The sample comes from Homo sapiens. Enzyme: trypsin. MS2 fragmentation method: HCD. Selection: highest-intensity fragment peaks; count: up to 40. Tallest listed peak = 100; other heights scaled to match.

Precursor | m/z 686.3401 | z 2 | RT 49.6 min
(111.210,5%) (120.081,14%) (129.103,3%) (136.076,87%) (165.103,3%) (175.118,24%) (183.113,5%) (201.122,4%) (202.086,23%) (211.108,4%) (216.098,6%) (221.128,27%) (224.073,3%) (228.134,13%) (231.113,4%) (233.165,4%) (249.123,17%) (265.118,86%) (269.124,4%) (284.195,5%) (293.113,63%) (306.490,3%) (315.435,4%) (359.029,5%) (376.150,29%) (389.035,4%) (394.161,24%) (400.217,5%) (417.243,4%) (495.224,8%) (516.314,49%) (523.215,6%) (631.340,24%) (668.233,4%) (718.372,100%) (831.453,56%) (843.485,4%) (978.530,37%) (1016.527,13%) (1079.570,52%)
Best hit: YETFISDVLQ(deam)R
P(correct): 99%
Modifications: deamidation on Q10 | Formula: C62H94N14O21 | Theoretical neutral mass: 1370.6718 Da | Explained intensity: 86% | Taxon: Homo sapiens | Precursor neutral mass: 1370.666 Da | Order not fixed by the main ion series: Y1-E2, L9-Q10
Peak identities:
718.372 y6
136.076 immonium Y
265.118 a2
293.113 b2
831.453 y7
1079.570 y9
516.314 y4
978.530 y8
376.150 b3-H2O
221.128 int(TF-CO)
175.118 y1
394.161 b3
631.340 y5
249.123 int(TF)
120.081 immonium F
523.215 b4-H2O
400.217 y3-NH3
183.113 int(IS-H2O)
417.243 y3
201.122 int(IS)
231.113 int(TF-H2O)